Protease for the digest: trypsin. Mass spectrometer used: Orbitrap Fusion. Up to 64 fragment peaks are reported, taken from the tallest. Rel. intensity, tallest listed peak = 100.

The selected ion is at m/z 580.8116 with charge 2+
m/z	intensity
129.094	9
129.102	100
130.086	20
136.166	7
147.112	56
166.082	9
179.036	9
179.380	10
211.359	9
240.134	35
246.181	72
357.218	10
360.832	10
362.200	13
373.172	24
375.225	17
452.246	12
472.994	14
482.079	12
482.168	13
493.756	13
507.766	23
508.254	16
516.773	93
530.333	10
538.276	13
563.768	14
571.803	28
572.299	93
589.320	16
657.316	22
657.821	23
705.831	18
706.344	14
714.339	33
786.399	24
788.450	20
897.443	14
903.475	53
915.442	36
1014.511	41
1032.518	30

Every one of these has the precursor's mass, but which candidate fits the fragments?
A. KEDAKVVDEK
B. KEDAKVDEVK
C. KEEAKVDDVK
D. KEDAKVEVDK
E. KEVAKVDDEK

Choose B, KEDAKVDEVK. How many b and y ions match? 11 for A, 15 for B, 9 for C, 11 for D and 8 for E.

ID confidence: 99%
Assignments: 129.10 y1-H2O; 130.09 y1-NH3; 147.11 y1; 240.13 b2-H2O; 246.18 y2; 357.22 y3-H2O; 373.17 b3; 375.23 y3; 452.25 y8²⁺; 507.77 b9²⁺; 508.25 y9-NH3²⁺; 516.77 y9²⁺; 571.80 precursor-H2O²⁺; 572.30 b5; 589.32 y5; 786.40 b7; 788.45 y7; 897.44 b8-H2O; 903.48 y8; 915.44 b8; 1014.51 b9; 1032.52 y9